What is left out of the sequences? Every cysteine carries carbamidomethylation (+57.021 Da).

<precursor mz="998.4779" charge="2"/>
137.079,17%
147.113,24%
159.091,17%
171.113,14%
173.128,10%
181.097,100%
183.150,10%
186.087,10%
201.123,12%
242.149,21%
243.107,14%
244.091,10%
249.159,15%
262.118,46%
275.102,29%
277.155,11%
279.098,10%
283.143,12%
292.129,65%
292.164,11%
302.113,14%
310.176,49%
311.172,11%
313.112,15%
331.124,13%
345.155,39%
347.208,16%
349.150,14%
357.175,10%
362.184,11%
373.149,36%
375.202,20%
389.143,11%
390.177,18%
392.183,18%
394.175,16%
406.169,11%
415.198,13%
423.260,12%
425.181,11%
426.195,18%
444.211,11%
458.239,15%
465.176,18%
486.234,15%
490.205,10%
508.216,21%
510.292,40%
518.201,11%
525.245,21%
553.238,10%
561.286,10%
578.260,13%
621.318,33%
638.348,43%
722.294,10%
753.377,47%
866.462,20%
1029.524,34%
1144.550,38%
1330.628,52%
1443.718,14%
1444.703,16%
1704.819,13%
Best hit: YQGGFIWDYIDQSIYK (prob. 99%)
Modifications: none | Calculated mass: 1994.9414 Da | Precursor mass error: -0.1 ppm | Order not shown by the fragments: Y1-Q2
Ion assignments:
147.11 → y1
310.18 → y2
423.26 → y3
510.29 → y4
638.35 → y5
753.38 → y6
866.46 → y7
1029.52 → y8
1144.55 → y9
1330.63 → y10
1443.72 → y11
1704.82 → y14
292.13 → b2
349.15 → b3
406.17 → b4
553.24 → b5
292.16 → y2-H2O
621.32 → y5-NH3
275.10 → b2-NH3
389.14 → b4-NH3
525.25 → a5
173.13 → int. SI-CO
186.09 → int. QG
201.12 → int. SI
243.11 → int. QGG
244.09 → int. DQ
249.16 → int. YI-CO
262.12 → int. GGF
277.16 → int. YI
279.10 → int. DY
302.11 → int. WD
313.11 → int. DQS-H2O
331.12 → int. DQS
357.18 → int. IDQ
375.20 → int. GGFI
390.18 → int. QGGF
392.18 → int. DYI
415.20 → int. IWD
444.21 → int. IDQS
465.18 → int. WDY
578.26 → int. IWDY
159.09 → imm. W

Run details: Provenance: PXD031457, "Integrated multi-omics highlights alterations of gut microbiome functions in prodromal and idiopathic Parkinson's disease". Sample details: organism: human gut metagenome; material: feces. Protease used: trypsin. MS used: Q Exactive HF.